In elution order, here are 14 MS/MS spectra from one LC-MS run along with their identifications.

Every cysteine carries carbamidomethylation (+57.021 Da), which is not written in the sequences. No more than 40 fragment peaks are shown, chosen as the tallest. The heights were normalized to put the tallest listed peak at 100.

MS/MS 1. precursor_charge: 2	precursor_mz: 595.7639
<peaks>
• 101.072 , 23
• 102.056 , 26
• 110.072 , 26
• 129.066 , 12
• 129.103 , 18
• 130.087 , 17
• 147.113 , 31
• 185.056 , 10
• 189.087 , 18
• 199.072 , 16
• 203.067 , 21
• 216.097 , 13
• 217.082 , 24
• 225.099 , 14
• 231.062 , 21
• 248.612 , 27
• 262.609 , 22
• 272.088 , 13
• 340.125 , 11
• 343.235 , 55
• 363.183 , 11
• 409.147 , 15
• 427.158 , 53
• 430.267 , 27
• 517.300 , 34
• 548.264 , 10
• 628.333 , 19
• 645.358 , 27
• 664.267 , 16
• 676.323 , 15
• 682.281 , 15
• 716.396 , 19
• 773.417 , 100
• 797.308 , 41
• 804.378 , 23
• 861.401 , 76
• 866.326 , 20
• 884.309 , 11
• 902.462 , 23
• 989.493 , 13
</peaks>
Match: DDVGGAQNAGMR
Confidence in the match: almost certain
Mass error: -1.1 ppm
Explained intensity: 20%
Residues whose order the peaks leave open: G5-A6, N8-A9, G10-R12
What each peak is:
101.072  imm. Q
203.067  a2
231.062  b2
363.183  y3
548.264  y5
676.323  y6
804.378  y8
861.401  y9
Apparently also in the isolation window: HSDSPASDSEGAQSSPVK/3 at m/z 595.93, with y1 147.113, b2 225.099, b3 340.125, y3 343.235, b4 427.158, y4 430.267, y5 517.300, y6 645.358, b7 682.281, y7 716.396, y8 773.417, b8 797.308, y9 902.462, y10 989.493

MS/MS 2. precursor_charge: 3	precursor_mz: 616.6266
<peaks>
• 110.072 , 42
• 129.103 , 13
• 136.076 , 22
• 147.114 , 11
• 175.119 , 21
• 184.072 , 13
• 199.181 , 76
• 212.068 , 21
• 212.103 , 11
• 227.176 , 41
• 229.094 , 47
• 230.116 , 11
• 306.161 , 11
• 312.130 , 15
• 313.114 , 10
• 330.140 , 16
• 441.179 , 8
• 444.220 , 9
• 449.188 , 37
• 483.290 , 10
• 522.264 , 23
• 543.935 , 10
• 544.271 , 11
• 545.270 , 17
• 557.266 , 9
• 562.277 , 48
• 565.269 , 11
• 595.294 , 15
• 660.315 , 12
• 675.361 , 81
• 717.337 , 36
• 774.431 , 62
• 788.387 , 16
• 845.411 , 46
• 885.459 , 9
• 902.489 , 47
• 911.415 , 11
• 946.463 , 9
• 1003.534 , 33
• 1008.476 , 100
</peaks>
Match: GPHM[+15.9949]QSGLLGHGPQEMR
Confidence in the match: highly likely
Mass error: +0.7 ppm
Explained intensity: 16%
Protein's organism: Gallus gallus
Residues whose order the peaks leave open: G1-P2, H3-L9, G10-H11, P13-E15
What each peak is:
110.072  imm. H
175.119  y1
306.161  y2
557.266  b11-H2O^2+
565.269  y15^3+
595.294  p-CH4SO^3+
660.315  y5
717.337  y6
911.415  y8
Apparently also in the isolation window: NNTQVLINCR/2 at m/z 616.32, with b2 229.094, b3 330.140, y4 562.277, y5 675.361, y6 774.431, y7 902.489, y8 1003.534

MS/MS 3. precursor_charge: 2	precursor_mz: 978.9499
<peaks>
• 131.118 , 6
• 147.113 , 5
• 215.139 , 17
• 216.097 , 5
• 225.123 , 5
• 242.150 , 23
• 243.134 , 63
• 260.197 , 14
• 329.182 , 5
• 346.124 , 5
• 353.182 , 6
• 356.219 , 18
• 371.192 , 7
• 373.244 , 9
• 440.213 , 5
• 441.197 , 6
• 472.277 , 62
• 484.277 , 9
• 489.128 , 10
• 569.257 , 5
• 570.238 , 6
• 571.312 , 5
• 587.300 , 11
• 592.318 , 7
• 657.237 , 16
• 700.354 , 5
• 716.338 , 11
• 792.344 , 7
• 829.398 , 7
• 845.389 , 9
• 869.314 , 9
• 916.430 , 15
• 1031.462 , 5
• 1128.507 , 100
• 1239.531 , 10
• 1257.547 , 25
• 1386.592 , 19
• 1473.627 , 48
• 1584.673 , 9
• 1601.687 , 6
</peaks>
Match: LELQSEEPDAEEDPDLK
Confidence in the match: almost certain
Mass error: +0.2 ppm
Explained intensity: 88%
Protein's organism: Gallus gallus
Residues whose order the peaks leave open: L1-E2, P14-D15
What each peak is:
147.113  y1
215.139  a2
216.097  internal QS
225.123  b2-H2O
242.150  internal LQ
243.134  b2
260.197  y2
329.182  internal LQS
346.124  internal SEE
353.182  internal ELQ-H2O
356.219  b3
371.192  internal ELQ
441.197  internal DPDL
472.277  y4
484.277  b4
571.312  b5
587.300  y5
657.237  internal PDAEED
700.354  b6
792.344  y14-H2O^2+
829.398  b7
845.389  y7
916.430  y8
1031.462  y9
1128.507  y10
1239.531  y11-H2O
1257.547  y11
1386.592  y12
1473.627  y13
1601.687  y14

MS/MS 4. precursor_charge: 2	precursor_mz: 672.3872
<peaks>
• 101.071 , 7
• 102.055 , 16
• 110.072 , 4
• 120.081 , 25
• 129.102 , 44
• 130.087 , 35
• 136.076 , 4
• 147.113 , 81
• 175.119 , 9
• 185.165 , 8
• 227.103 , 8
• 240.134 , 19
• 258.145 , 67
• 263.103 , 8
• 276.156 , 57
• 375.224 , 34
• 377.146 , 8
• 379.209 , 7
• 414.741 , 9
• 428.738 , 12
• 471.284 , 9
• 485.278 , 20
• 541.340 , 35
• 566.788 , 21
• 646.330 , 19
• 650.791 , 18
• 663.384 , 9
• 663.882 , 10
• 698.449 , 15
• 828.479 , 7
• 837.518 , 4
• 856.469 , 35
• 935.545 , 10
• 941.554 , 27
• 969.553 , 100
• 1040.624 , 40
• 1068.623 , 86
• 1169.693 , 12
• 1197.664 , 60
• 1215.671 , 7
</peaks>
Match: FDNLRPLIVEK
Confidence in the match: almost certain
Mass error: -0.8 ppm
Explained intensity: 86%
Protein's organism: Gallus gallus
Residues whose order the peaks leave open: F1-D2, L4-R5, P6-L7
What each peak is:
102.055  imm. E
120.081  imm. F
129.102  y1-H2O
130.087  y1-NH3
147.113  y1
258.145  y2-H2O
263.103  b2
276.156  y2
375.224  y3
377.146  b3
428.738  b7^2+
471.284  y4-NH3
485.278  b8^2+
541.340  y9^2+
646.330  b5
663.384  p-H2O^2+
663.882  p-NH3^2+
698.449  y6
828.479  a7
837.518  y7-NH3
856.469  b7
941.554  a8
969.553  b8
1040.624  a9
1068.623  b9
1197.664  b10

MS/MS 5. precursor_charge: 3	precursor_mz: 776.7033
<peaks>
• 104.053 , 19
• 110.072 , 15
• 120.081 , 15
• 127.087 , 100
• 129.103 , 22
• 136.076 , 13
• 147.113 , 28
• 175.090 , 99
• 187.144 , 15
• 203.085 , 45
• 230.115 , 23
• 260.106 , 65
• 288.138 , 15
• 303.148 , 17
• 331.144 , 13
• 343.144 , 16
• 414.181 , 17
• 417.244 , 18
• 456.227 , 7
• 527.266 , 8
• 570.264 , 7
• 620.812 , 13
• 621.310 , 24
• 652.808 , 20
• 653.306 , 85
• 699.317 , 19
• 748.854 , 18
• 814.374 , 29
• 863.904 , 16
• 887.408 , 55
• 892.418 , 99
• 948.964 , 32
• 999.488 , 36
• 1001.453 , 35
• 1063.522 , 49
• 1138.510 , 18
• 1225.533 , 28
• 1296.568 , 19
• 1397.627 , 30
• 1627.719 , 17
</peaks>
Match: AMGATIGVMVTASHNPEEDNGVK
Confidence in the match: almost certain
Mass error: -0.2 ppm
Explained intensity: 74%
Protein's organism: Gallus gallus
Residues whose order the peaks leave open: A1-M2, P16-D19, N20-V22
What each peak is:
104.053  imm. M
110.072  imm. H
129.103  y1-H2O
147.113  y1
175.090  a2
203.085  b2
230.115  internal GAT
260.106  b3
288.138  internal GVM
303.148  a4
331.144  b4
414.181  b5-H2O
417.244  y4
527.266  b6-H2O
699.317  y13^2+
748.854  y14^2+
814.374  y15^2+
863.904  y16^2+
887.408  y8
892.418  y17^2+
948.964  y18^2+
999.488  y19^2+
1001.453  y9
1063.522  y21^2+
1138.510  y10
1225.533  y11
1296.568  y12
1397.627  y13
1627.719  y15

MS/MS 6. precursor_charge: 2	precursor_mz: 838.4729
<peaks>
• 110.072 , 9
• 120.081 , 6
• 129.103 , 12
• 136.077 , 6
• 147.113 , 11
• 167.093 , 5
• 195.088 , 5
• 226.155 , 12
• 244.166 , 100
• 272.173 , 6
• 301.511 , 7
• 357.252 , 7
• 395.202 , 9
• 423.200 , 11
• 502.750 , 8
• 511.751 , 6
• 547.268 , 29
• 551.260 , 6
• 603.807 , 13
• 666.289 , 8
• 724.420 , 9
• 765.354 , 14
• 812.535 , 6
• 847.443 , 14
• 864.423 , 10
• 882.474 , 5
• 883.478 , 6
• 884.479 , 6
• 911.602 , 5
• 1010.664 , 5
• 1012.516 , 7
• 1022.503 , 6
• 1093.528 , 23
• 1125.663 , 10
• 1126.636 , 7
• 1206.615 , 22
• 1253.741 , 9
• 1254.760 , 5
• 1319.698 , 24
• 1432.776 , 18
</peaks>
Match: VEGHQDVVSAALLIPK
Confidence in the match: almost certain
Mass error: +0.5 ppm
Explained intensity: 83%
Residues whose order the peaks leave open: V1-E2, G3-H4, S9-A10
What each peak is:
110.072  imm. H
129.103  y1-H2O
147.113  y1
167.093  internal GH-CO
195.088  internal GH
226.155  y2-H2O
244.166  y2
357.252  y3
395.202  a4
423.200  b4
502.750  b10-H2O^2+
511.751  b10^2+
547.268  b11^2+
551.260  b5
603.807  b12^2+
666.289  b6
724.420  y14^2+
765.354  b7
812.535  y8
864.423  b8
911.602  y9
1010.664  y10
1022.503  b10
1093.528  b11
1206.615  b12
1253.741  y12
1319.698  b13
1432.776  b14

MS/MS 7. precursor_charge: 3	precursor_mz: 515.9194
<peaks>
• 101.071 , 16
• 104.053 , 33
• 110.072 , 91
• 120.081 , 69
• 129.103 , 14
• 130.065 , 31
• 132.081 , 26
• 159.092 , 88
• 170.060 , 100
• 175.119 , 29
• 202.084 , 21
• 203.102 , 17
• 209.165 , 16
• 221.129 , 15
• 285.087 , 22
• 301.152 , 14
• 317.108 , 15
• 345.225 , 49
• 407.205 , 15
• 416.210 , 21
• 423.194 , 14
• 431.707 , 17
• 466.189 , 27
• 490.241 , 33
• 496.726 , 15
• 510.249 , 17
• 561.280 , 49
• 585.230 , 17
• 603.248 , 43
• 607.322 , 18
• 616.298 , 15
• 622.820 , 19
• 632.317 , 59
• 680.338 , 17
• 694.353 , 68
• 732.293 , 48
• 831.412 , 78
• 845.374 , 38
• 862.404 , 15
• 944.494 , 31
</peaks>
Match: WDSNVIHSFDIGR
Confidence in the match: almost certain
Mass error: -0.5 ppm
Explained intensity: 51%
Protein's organism: Gallus gallus
Residues whose order the peaks leave open: S3-V5, F9-D10, I11-G12
What each peak is:
110.072  imm. H
120.081  imm. F
159.092  imm. W
175.119  y1
202.084  internal SN
301.152  internal SNV
317.108  internal DSN
345.225  y3
407.205  y7-H2O^2+
416.210  y7^2+
510.249  p-NH3^3+
585.230  b5-NH3
607.322  y5
622.820  y11^2+
680.338  y12^2+
694.353  y6
831.412  y7
944.494  y8

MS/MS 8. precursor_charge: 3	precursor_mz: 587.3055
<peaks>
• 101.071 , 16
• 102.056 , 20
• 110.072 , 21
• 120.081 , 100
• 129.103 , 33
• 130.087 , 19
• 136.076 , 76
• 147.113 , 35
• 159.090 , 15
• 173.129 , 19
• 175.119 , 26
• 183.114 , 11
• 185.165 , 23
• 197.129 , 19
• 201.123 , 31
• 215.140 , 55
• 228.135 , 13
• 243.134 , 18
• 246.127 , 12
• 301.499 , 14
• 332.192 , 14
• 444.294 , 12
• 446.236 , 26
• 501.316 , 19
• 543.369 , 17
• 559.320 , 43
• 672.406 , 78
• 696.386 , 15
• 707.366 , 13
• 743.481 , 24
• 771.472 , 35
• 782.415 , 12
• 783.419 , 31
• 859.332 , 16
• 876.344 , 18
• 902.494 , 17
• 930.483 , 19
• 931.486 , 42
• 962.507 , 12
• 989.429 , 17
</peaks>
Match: SGTNCLENLVILNGQK
Confidence in the match: highly likely
Mass error: +0.7 ppm
Explained intensity: 35%
Protein's organism: Gallus gallus
Residues whose order the peaks leave open: S1-N8, G14-Q15
What each peak is:
101.071  imm. Q
102.056  imm. E
129.103  y1-H2O
130.087  y1-NH3
147.113  y1
332.192  y3
446.236  y4
559.320  y5
672.406  y6
771.472  y7
859.332  b8-NH3
876.344  b8
989.429  b9

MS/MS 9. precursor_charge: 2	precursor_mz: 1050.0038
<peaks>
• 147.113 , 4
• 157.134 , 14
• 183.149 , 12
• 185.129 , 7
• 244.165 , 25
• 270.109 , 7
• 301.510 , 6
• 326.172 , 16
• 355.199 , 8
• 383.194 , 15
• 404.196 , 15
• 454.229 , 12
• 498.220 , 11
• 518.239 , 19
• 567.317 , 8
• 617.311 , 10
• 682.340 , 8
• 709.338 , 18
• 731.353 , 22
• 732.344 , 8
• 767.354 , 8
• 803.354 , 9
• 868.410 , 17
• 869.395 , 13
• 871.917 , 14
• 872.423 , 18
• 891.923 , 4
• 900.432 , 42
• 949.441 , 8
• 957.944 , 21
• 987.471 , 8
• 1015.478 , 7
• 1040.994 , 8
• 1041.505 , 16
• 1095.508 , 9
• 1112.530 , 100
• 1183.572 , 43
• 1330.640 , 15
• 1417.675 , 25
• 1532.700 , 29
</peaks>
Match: AIDGPIDSFAPFHNVNCPK
Confidence in the match: almost certain
Mass error: -0.6 ppm
Explained intensity: 88%
Protein's organism: Gallus gallus
Residues whose order the peaks leave open: A1-I2
What each peak is:
147.113  y1
157.134  a2
185.129  b2
244.165  y2
270.109  internal DGP
326.172  internal PID
383.194  internal IDGP
404.196  y3
454.229  b5
518.239  y4
567.317  b6
617.311  y5
682.340  b7
709.338  y12^2+
731.353  y6
868.410  y7
871.917  y15^2+
872.423  y15^2+ M+1
891.923  y16-NH3^2+
900.432  y16^2+
957.944  y17^2+
987.471  b10
1015.478  y8
1040.994  p-H2O^2+
1041.505  p-H2O^2+ M+1
1095.508  y9-NH3
1112.530  y9
1183.572  y10
1330.640  y11
1417.675  y12
1532.700  y13

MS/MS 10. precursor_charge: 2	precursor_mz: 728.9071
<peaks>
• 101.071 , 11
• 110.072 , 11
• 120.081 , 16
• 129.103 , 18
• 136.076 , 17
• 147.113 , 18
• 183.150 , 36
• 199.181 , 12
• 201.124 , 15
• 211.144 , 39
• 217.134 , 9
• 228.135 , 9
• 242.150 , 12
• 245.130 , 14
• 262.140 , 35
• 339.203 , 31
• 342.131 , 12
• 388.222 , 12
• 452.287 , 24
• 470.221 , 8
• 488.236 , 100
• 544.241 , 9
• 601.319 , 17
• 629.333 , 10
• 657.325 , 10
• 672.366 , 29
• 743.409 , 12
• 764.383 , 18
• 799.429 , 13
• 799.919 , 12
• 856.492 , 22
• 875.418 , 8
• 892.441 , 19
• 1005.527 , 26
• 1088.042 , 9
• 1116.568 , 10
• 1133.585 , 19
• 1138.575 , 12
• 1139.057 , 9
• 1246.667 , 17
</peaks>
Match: LPLQLQYLPEDK
Confidence in the match: almost certain
Mass error: +1.6 ppm
Explained intensity: 75%
Protein's organism: Gallus gallus
Residues whose order the peaks leave open: P9-E10
What each peak is:
101.071  imm. Q
129.103  y1-H2O
136.076  imm. Y
147.113  y1
183.150  a2
211.144  b2
242.150  internal LQ
262.140  y2
339.203  internal PLQ
342.131  internal PED
452.287  b4
470.221  y4-H2O
488.236  y4
601.319  y5
672.366  y11^2+
743.409  internal PLQLQY
764.383  y6
856.492  b7
875.418  y7-NH3
892.441  y7
1005.527  y8
1116.568  y9-NH3
1133.585  y9
1246.667  y10

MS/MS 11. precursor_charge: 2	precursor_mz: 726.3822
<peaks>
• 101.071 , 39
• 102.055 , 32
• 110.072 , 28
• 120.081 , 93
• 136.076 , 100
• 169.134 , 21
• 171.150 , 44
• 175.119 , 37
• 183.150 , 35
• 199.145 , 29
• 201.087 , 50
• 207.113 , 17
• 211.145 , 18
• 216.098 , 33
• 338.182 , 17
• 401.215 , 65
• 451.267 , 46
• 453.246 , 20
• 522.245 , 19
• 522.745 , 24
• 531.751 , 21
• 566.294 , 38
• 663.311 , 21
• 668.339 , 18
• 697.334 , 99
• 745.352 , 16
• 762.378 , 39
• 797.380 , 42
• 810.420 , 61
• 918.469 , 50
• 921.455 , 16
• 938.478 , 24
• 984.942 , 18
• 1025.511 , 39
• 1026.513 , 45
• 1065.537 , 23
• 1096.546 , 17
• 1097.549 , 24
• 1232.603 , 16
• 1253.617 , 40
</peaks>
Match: VVSTFGVVFDPER
Confidence in the match: almost certain
Mass error: +2.9 ppm
Explained intensity: 35%
Protein's organism: Gallus gallus
Residues whose order the peaks leave open: S3-T4, G6-V7, F9-D10, P11-E12
What each peak is:
102.055  imm. E
120.081  imm. F
171.150  a2
175.119  y1
199.145  b2
401.215  y3
663.311  y5
668.339  y12-NH3^2+
745.352  y6-NH3
762.378  y6
918.469  y8
1065.537  y9
1253.617  y11

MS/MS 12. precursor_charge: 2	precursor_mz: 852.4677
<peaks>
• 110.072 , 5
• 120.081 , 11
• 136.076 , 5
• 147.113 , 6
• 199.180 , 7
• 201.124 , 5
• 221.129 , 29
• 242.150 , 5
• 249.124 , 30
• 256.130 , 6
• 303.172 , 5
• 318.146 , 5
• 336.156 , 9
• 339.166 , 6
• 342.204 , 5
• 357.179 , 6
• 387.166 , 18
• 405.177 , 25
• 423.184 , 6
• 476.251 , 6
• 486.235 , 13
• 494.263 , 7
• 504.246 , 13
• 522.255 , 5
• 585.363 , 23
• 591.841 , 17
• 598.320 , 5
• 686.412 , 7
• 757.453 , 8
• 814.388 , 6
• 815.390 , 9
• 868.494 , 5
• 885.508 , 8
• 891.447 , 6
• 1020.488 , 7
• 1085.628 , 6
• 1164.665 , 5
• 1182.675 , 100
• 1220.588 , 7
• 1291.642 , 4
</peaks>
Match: TFSSVPSIQATPDLLK
Confidence in the match: almost certain
Mass error: +3.9 ppm
Explained intensity: 74%
Protein's organism: Gallus gallus
Residues whose order the peaks leave open: T1-F2, S7-I8, P12-L15
What each peak is:
120.081  imm. F
147.113  y1
201.124  internal SI
221.129  a2
242.150  internal IQ
249.124  b2
318.146  b3-H2O
336.156  b3
342.204  internal DLL
405.177  b4-H2O
423.184  b4
494.263  a5
504.246  b5-H2O
522.255  b5
585.363  y5
591.841  y11^2+
598.320  internal PSIQAT
686.412  y6
757.453  y7
885.508  y8
1085.628  y10
1164.665  y11-H2O
1182.675  y11

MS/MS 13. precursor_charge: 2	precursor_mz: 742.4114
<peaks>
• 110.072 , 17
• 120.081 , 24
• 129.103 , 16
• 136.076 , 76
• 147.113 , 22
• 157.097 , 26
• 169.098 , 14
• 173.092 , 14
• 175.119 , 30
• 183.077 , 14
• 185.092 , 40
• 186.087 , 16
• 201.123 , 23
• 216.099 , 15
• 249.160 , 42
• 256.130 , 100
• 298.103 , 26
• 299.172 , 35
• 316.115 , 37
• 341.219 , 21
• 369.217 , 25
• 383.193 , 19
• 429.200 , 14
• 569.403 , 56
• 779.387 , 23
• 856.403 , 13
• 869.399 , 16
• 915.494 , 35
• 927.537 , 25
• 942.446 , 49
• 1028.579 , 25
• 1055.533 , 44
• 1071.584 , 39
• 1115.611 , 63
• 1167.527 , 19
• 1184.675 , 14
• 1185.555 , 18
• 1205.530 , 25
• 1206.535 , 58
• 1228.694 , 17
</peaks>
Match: SPALSTWGDPVLLK
Confidence in the match: almost certain
Mass error: +0.0 ppm
Explained intensity: 36%
Residues whose order the peaks leave open: S1-P2, W7-D9, P10-L13
What each peak is:
129.103  y1-H2O
147.113  y1
157.097  a2
185.092  b2
256.130  b3
341.219  a4
369.217  b4
569.403  y5
927.537  y8
1028.579  y9
1115.611  y10
1228.694  y11

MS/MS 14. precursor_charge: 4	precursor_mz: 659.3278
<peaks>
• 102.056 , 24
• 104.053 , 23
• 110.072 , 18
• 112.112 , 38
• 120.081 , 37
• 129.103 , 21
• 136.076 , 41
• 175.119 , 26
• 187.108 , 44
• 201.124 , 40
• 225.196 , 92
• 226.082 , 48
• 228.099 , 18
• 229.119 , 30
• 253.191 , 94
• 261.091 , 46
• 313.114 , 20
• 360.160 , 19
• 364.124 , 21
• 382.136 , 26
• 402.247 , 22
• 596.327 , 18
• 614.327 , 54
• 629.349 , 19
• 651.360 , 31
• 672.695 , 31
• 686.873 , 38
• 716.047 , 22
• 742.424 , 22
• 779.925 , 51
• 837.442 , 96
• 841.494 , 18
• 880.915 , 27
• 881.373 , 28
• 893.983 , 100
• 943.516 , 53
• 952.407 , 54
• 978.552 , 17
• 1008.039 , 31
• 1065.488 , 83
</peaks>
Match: ENSSAMEVLDSVAHSVHVKPDNLR
Confidence in the match: almost certain
Mass error: -1.8 ppm
Explained intensity: 60%
Protein's organism: Gallus gallus
Residues whose order the peaks leave open: E1-A5, S11-V12, H14-V16, P20-D21, N22-L23
What each peak is:
102.056  a1
104.053  imm. M
110.072  imm. H
175.119  y1
187.108  internal SV
201.124  internal EV-CO
226.082  b2-H2O
229.119  internal EV
261.091  internal ME
313.114  b3-H2O
360.160  internal MEV
402.247  y3
596.327  y16^3+
614.327  y5
629.349  y17^3+
651.360  y11^2+
686.873  y12^2+
716.047  y19^3+
742.424  y6
779.925  y14^2+
837.442  y15^2+
841.494  y7
893.983  y16^2+
943.516  y17^2+
978.552  y8
1008.039  y18^2+

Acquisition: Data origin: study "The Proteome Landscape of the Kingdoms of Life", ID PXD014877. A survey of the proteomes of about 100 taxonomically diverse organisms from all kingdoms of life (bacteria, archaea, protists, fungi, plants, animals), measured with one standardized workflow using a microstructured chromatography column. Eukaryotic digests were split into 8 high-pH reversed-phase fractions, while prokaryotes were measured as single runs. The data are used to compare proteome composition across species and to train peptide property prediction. Recorded for this sample: organism: Gallus gallus; fraction: high-pH fraction 7. The sample was digested using trypsin. Spectra were recorded on Q Exactive using HCD fragmentation.